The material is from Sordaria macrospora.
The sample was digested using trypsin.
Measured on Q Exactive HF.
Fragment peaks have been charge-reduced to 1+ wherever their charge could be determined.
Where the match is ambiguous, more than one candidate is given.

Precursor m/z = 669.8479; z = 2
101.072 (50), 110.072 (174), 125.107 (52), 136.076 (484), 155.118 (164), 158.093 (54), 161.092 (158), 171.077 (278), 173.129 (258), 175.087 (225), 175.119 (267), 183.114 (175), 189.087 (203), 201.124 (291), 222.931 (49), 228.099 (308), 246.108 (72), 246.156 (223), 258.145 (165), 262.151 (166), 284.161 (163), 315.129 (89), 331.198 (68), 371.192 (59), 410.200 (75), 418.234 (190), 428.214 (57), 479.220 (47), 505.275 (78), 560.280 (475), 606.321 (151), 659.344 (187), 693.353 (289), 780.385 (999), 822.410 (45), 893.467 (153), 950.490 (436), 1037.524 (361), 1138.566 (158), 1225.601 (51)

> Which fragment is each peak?
mz,ion
175.119,y1 +R
262.151,y2 +S
505.275,y5 +SGV
606.321,y6 +T
693.353,y7 +S
780.385,y8 +S
893.467,y9 +L
950.490,y10 +G
1037.524,y11 +S
1138.566,y12 +T
1225.601,y13 +S
201.124,b2 +LS
158.093,y1-NH3
183.114,b2-H2O
284.161,b3-H2O
371.192,b4-H2O
428.214,b5-H2O
173.129,a2
161.092,int ST-CO
171.077,int ST-H2O
189.087,int ST
228.099,int TSG-H2O
246.108,int TSG
258.145,int SGL

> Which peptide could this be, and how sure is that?
1. LSTSGLSSTSGVSR (99%)

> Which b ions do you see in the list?
b2.

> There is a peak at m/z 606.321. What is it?
m/z 606.321: y6, the last 6 residues (TSGVSR), charge 1+.

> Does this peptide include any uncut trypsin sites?
Zero missed sites.

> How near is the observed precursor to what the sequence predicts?
Referenced to the computed m/z of 669.8466, the error is +1.9 ppm.